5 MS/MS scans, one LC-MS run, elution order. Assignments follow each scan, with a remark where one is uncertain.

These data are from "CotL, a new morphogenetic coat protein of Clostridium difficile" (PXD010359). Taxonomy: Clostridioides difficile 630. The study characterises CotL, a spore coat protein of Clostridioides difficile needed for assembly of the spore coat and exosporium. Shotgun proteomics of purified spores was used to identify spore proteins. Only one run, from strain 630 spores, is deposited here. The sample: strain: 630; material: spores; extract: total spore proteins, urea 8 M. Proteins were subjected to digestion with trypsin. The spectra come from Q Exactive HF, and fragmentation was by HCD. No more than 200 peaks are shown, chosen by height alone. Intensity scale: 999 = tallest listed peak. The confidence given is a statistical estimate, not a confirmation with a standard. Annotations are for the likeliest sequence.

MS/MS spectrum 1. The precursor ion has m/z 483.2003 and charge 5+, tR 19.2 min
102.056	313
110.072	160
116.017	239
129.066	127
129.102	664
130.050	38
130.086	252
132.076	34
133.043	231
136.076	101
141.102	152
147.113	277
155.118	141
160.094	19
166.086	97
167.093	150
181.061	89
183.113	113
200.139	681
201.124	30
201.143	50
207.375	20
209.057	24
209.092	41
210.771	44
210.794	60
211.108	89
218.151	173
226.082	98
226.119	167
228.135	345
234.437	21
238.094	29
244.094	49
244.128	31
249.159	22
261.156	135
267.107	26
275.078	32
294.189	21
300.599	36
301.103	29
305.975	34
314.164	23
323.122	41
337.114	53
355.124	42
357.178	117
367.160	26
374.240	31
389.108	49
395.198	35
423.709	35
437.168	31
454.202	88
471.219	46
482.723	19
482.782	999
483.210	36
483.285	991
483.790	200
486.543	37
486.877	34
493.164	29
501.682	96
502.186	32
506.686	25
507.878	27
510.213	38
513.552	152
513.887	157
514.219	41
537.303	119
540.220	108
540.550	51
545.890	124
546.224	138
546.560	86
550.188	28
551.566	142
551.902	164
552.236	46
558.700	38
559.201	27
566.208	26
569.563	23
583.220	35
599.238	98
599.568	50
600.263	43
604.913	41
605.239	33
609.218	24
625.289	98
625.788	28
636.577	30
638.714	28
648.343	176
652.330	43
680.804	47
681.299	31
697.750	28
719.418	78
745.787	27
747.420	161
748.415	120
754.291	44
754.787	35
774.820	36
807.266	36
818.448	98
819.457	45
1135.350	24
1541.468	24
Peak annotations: 147.113 = y1; 261.156 = y2; 374.240 = y3; 537.303 = y4; 652.330 = y5; 423.709 = y6^2+; 625.289 = y9^2+; 513.552 = y11^3+; 551.566 = y12^3+; 604.913 = y13^3+; 228.135 = b2; 357.178 = b3; 471.219 = b4; 600.263 = b5; 129.102 = y1-18; 130.086 = y1-17; 244.128 = y2-17; 680.804 = y10-18^2+; 211.108 = b2-17; 200.139 = a2; 102.056 = immonium E; 110.072 = immonium H; 133.043 = immonium C(cam); 136.076 = immonium Y; 201.143 = a2 iso1; 513.887 = y11^3+ iso1; 514.219 = y11^3+ iso2; 551.902 = y12^3+ iso1; 552.236 = y12^3+ iso2; 625.788 = y9^2+ iso1; 681.299 = y10-18^2+ iso1
Suggested sequence: NIENEC[Carbamidomethyl]NC[Carbamidomethyl]EHEHH[Carbamidomethyl]DYLNK
Reliability: outside chance, 25%
Runners-up: NIENEC[Carbamidomethyl]NC[Carbamidomethyl]EHEH[Carbamidomethyl]HDYLNK - outside chance, 25%; NIENEC[Carbamidomethyl]NC[Carbamidomethyl]EH[Carbamidomethyl]EHHDYLNK - outside chance, 20%; something else - outside chance, 30%
Observed mass: 2410.965 Da

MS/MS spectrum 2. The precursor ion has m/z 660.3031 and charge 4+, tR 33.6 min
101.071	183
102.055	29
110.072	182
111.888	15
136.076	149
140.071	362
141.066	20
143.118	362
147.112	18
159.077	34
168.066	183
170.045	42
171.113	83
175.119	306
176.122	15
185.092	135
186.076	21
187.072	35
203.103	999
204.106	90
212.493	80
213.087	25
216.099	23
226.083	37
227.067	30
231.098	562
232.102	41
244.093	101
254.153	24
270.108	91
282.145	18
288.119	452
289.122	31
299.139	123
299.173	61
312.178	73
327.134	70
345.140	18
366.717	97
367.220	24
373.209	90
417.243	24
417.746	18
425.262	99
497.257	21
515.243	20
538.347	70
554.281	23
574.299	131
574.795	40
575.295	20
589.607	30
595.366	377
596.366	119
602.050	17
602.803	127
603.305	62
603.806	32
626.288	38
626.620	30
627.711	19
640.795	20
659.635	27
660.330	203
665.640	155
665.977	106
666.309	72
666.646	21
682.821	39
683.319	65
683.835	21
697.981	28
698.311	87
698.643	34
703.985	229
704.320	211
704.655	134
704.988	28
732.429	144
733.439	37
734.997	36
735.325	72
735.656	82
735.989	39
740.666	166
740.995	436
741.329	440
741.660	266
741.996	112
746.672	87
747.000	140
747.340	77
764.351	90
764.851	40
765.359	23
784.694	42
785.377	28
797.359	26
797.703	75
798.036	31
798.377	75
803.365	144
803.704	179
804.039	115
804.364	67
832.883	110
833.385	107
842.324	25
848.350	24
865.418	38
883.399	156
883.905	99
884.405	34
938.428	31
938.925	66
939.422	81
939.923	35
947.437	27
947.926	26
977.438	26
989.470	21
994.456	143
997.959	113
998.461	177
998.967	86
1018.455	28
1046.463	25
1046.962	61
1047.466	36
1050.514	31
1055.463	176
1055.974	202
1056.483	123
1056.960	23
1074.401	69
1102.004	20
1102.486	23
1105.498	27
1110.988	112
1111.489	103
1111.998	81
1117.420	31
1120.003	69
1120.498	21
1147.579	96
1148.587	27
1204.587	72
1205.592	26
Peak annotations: no assignments
Suggested sequence: no reliable match
Observed mass: 2637.183 Da

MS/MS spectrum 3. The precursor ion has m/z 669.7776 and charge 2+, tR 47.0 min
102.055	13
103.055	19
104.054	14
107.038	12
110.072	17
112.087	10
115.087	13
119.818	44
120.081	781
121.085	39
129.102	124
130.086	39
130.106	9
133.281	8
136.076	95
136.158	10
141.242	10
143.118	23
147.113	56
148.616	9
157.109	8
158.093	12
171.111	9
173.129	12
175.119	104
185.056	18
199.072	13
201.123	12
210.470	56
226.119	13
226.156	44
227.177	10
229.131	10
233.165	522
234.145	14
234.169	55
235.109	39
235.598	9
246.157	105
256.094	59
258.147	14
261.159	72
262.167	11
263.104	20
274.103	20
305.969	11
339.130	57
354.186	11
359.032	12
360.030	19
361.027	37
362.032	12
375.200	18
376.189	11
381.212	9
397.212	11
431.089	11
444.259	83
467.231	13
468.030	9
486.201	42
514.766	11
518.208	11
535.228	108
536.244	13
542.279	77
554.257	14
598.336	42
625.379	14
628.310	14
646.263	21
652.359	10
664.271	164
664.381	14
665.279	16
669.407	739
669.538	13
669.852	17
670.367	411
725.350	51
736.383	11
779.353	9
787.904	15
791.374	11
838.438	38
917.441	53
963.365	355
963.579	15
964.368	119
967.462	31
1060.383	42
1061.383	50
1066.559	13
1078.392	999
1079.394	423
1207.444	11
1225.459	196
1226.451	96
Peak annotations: 175.119 = y1; 246.157 = y2; 375.200 = y3; 535.228 = y4; 664.271 = y5; 963.365 = y8; 1078.392 = y9; 1225.459 = y10; 261.159 = b2; 376.189 = b3; 157.109 = y1-18; 158.093 = y1-17; 229.131 = y2-17; 646.263 = y5-18; 1060.383 = y9-18; 1207.444 = y10-18; 233.165 = a2; 235.109 = int FD-28; 263.104 = int FD; 102.055 = immonium E; 104.054 = immonium M; 112.087 = immonium R-17; 120.081 = immonium F; 121.085 = immonium F iso1; 234.169 = a2 iso1; 665.279 = y5 iso1; 964.368 = y8 iso1; 1061.383 = y9-18 iso1; 1079.394 = y9 iso1; 1226.451 = y10 iso1
Suggested sequence: LFDE[Dehydrated]GMEC[Carbamidomethyl]EAR
Reliability: probable, 85%
Runners-up: something else - outside chance, 15%
Modifications: dehydration on E4 and carbamidomethylation on C8
Bonds covered: 8 of 10
Observed mass: 1337.541 Da
Residues the ladder does not order: E4-M6

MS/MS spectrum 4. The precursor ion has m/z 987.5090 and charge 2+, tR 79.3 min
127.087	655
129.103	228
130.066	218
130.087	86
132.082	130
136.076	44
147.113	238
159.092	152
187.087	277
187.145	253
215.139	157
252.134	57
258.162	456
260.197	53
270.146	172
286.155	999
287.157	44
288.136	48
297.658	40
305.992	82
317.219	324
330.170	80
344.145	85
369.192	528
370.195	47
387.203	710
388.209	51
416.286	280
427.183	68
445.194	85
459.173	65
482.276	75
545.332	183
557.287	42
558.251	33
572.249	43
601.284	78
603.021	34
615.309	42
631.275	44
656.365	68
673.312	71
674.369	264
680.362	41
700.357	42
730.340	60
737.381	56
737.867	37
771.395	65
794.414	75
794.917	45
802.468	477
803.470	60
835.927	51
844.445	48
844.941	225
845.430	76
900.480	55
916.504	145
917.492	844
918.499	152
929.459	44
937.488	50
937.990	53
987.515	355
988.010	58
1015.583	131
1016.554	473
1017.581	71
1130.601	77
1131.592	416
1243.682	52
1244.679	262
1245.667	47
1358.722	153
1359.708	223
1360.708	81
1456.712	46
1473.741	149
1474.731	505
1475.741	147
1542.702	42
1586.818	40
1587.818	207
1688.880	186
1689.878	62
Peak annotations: 147.113 = y1; 260.197 = y2; 317.219 = y3; 416.286 = y4; 545.332 = y5; 674.369 = y6; 802.468 = y7; 917.492 = y8; 1016.554 = y9; 1131.592 = y10; 1244.679 = y11; 1359.708 = y12; 680.362 = y12^2+; 1474.731 = y13; 737.867 = y13^2+; 1587.818 = y14; 794.414 = y14^2+; 1688.880 = y15; 844.941 = y15^2+; 286.155 = b2; 387.203 = b3; 615.309 = b5; 730.340 = b6; 129.103 = y1-18; 130.087 = y1-17; 656.365 = y6-18; 900.480 = y8-17; 557.287 = y10-18^2+; 1456.712 = y13-18; 835.927 = y15-18^2+; 929.459 = y16-17^2+; 369.192 = b3-18; 482.276 = b4-18; 258.162 = a2; 987.515 = parent^2+; 187.145 = int TI-28; 215.139 = int TI; 288.136 = int WT; 330.170 = int TID; 344.145 = int IDD; 445.194 = int TIDD; 459.173 = int DDLD; 159.092 = immonium W; 287.157 = b2 iso1; 370.195 = b3-18 iso1; 388.209 = b3 iso1; 794.917 = y14^2+ iso1; 803.470 = y7 iso1; 918.499 = y8 iso1; 988.010 = parent^2+ iso1; 1360.708 = y12 iso1; 1475.741 = y13 iso1; 1689.878 = y15 iso1
Suggested sequence: VWTIDDLDVN[Deamidated]KEEVGLK
Reliability: secure, 98%
Modifications: deamidation on N10
Bonds covered: 15 of 16
Observed mass: 1973.003 Da
Residues the ladder does not order: V1-W2

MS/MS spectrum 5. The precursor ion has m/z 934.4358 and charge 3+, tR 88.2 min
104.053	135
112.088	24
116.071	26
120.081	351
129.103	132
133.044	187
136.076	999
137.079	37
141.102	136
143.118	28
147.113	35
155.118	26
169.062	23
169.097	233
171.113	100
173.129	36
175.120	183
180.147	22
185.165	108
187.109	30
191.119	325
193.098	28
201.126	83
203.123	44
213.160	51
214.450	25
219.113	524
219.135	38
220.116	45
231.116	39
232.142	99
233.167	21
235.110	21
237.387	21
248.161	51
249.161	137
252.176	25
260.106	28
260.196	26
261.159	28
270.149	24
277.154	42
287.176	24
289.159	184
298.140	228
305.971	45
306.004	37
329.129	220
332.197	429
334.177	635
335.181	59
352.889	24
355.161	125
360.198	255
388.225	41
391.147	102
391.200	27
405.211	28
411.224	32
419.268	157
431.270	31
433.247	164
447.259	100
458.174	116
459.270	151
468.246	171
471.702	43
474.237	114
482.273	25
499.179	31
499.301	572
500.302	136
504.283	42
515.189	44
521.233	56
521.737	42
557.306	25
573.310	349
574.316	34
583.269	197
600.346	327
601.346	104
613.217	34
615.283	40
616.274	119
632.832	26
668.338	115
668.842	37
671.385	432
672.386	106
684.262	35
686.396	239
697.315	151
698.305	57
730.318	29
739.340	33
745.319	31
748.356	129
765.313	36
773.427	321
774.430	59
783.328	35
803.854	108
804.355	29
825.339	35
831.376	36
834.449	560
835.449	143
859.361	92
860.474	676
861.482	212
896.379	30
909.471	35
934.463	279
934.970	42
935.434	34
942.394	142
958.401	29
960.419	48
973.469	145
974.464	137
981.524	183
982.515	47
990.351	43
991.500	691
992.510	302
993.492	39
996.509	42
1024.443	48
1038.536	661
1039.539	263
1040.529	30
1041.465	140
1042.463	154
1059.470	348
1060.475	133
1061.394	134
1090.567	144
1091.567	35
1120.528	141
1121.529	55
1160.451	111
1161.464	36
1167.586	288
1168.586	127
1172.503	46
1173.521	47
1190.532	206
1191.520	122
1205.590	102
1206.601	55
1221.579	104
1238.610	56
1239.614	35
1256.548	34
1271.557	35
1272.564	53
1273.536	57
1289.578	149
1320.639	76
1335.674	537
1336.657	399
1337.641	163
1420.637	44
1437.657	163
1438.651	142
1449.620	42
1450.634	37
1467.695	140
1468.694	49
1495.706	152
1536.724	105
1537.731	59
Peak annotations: 175.120 = y1; 289.159 = y2; 360.198 = y3; 459.270 = y4; 573.310 = y5; 686.396 = y6; 773.427 = y7; 860.474 = y8; 991.500 = y9; 1090.567 = y10; 1205.590 = y11; 1320.639 = y12; 1467.695 = y13; 171.113 = b2; 334.177 = b3; 447.259 = b4; 143.118 = a2; 419.268 = a4; 433.247 = int GYIV; 104.053 = immonium M; 112.088 = immonium R-17; 120.081 = immonium F; 136.076 = immonium Y; 137.079 = immonium Y iso1; 335.181 = b3 iso1; 574.316 = y5 iso1; 774.430 = y7 iso1; 861.482 = y8 iso1; 992.510 = y9 iso1; 1091.567 = y10 iso1; 1206.601 = y11 iso1; 1468.694 = y13 iso1
Suggested sequence: IGYIVANGQM[Carbamidomethyl]DDFDDVMSSLNVANR
Reliability: outside chance, 20%
Runners-up: IGYIVANGQMDD[Carbamidomethyl]FDDVMSSLNVANR - outside chance, 15%; IGYIVANGQMD[Carbamidomethyl]DFDDVMSSLNVANR - outside chance, 15%; something else - uncertain, 50%
Observed mass: 2800.286 Da